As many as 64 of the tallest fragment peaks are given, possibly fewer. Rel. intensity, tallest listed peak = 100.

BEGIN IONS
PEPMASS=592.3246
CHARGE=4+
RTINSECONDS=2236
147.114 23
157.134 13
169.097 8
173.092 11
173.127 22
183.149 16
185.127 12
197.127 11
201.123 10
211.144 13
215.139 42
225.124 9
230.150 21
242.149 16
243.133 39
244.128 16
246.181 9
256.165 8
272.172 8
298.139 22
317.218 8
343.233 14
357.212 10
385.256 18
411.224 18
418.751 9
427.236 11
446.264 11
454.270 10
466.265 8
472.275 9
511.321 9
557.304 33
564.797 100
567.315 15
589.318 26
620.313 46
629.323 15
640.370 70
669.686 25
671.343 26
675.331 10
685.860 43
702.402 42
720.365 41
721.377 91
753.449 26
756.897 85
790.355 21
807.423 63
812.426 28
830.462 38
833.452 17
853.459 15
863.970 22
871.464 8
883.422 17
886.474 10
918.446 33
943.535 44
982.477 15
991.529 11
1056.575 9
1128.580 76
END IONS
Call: TKIPAELTAALEPIKDNDEAVK - very strong
Modifications: none
Molecular formula: C104H176N26O36
Matched intensity: 67%
Backbone bonds with an ion: 17 of 21
Ion assignments: y(1) 147.11, int AL-CO 157.13, int PA 169.10, int TA 173.09, int IP-CO 183.15, int AL 185.13, int LT-H2O 197.13, int IP 211.14, int LT 215.14, int EL-H2O 225.12, b(2) 230.15, int EL 243.13, int KD 244.13, y(2) 246.18, b(5)++ 256.17, int PAE 298.14, y(3) 317.22, b(3) 343.23, int IKD 357.21, int IPAE 411.22, b(8)-H2O++ 418.75, y(4) 446.26, b(9)-H2O++ 454.27, b(5) 511.32, y(10)++ 564.80, y(11)-H2O++ 620.31, y(11)++ 629.32, b(6) 640.37, y(6) 675.33, y(12)++ 685.86, y(13)++ 721.38, b(7) 753.45, y(14)++ 756.90, y(7) 790.36, y(15)++ 807.42, y(16)++ 863.97, y(8) 918.45, y(10) 1128.58

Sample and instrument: The sample comes from Arabidopsis thaliana. Recorded for this sample: strain: PSB-D; material: cell suspension culture. Proteolysis: trypsin. Instrument: Q Exactive.